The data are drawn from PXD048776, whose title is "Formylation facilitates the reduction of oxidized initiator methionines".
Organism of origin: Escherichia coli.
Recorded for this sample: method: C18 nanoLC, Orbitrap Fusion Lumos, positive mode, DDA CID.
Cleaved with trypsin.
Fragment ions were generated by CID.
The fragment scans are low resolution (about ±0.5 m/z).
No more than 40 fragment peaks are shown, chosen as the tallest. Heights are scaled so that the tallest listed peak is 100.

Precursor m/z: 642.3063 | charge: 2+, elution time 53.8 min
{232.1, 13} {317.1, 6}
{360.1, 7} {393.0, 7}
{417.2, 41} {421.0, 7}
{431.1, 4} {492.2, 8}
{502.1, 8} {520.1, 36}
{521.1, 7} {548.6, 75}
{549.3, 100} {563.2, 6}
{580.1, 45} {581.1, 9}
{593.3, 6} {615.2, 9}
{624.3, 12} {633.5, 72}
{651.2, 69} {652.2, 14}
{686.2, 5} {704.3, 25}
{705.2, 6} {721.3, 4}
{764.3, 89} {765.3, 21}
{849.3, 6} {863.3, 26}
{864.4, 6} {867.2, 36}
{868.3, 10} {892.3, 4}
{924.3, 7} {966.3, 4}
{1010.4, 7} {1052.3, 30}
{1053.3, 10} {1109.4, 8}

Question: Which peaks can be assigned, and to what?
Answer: 232.1 y2, 360.1 y3, 417.2 y4, 580.1 y5, 651.2 y6, 764.3 y7, 863.3 y8, 1010.4 y9, 421.0 b4, 520.1 b5, 704.3 b7, 867.2 b8, 924.3 b9, 1052.3 b10, 1109.4 b11, 502.1 b5-18, 615.2 b6-18, 686.2 b7-18, 849.3 b8-18, 393.0 a4, 492.2 a5, 633.5 prec-18^2+, 521.1 b5 isotope, 581.1 y5 isotope, 652.2 y6 isotope, 705.2 b7 isotope, 765.3 y7 isotope, 864.4 y8 isotope, 868.3 b8 isotope, 1053.3 b10 isotope

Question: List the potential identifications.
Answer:
#1 ASDFVLAM(+31.99)GQGR | 90%

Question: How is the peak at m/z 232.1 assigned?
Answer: m/z 232.1 represents y2, namely the last 2 residues (GR), charge 1+.

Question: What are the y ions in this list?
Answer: y2, y3, y4, y5, y6, y7, y8 and y9.

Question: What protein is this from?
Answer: Trigger factor (tig, P0A851), residues 182 to 193.